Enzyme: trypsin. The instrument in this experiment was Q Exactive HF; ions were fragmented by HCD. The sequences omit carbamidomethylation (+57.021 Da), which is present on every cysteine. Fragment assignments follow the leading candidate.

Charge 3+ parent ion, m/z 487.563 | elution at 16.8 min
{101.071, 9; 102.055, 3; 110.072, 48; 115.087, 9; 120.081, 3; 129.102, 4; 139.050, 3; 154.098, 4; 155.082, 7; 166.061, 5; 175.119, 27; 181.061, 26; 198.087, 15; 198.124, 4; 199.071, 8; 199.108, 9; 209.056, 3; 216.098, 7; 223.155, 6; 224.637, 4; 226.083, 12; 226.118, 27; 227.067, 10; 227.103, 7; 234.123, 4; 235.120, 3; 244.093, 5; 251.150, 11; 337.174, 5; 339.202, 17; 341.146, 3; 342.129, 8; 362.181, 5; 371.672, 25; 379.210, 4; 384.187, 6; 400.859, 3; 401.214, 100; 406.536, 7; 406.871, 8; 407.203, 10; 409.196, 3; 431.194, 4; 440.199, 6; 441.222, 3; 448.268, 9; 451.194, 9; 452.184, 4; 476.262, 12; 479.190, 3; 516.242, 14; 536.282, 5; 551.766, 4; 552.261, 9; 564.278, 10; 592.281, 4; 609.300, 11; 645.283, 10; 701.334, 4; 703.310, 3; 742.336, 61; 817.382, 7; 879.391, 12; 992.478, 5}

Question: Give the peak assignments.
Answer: 101.071 a1, 102.055 Imm-E, 110.072 Imm-H, 175.119 y1, 198.124 int(PQ-CO), 199.108 int(PE-CO), 216.098 a2, 223.155 int(LH-CO), 226.083 b2-H2O, 226.118 int(PQ), 227.067 b2-NH3, 227.103 int(PE), 235.120 int(HP), 244.093 b2, 251.150 int(LH), 339.202 int(PQL), 341.146 b3, 342.129 int(PED), 371.672 y6++, 379.210 int(QLH), 384.187 y3-NH3, 401.214 y3, 406.536 y10+++, 406.871 y10+++ iso1, 407.203 y10+++ iso2, 431.194 y7-H2O++, 440.199 y7++, 451.194 b4-H2O, 476.262 int(PQLH), 479.190 int(HPED), 516.242 y4, 551.766 y9-H2O++, 552.261 y9-NH3++, 564.278 b5-H2O, 609.300 y10++, 645.283 y5, 701.334 b6-H2O, 742.336 y6, 879.391 y7, 992.478 y8

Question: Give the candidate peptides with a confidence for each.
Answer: QDPQLHPEDPER
Posterior probability: 99%
Other candidates: none in contention